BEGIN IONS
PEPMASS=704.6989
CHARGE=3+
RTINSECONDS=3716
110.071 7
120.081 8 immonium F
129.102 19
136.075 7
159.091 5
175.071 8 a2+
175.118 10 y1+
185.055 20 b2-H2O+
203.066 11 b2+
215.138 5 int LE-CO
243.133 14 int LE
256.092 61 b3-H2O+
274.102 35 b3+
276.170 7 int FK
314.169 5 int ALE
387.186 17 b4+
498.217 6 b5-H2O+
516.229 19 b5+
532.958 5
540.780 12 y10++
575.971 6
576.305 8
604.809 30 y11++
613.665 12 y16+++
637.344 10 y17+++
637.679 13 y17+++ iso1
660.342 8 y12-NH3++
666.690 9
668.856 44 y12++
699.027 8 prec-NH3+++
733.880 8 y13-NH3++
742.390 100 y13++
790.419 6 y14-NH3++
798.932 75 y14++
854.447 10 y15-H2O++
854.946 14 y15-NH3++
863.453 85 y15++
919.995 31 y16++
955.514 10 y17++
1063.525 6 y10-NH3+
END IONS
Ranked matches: {"DSALEIFKQASAFSRASQR": "99%"}
Mods: none
Elemental formula: C91H146N28O30
Precursor error: -0.5 ppm
Bonds covered: 9 of 18
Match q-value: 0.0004
Neutral mass: 2111.075 Da
Residues whose order the peaks leave open: D1-S2, A10-Q18

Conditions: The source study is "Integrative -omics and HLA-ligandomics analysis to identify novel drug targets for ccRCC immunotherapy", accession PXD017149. Origin (species): Homo sapiens. Sample details: material: tumor tissue; clinical group: clear cell renal cell carcinoma; extract: HLA class II peptides (Tü39 and L243 immunoprecipitation). Sample preparation did not include digestion with a protease. Instrument: LTQ Orbitrap; fragmentation: HCD.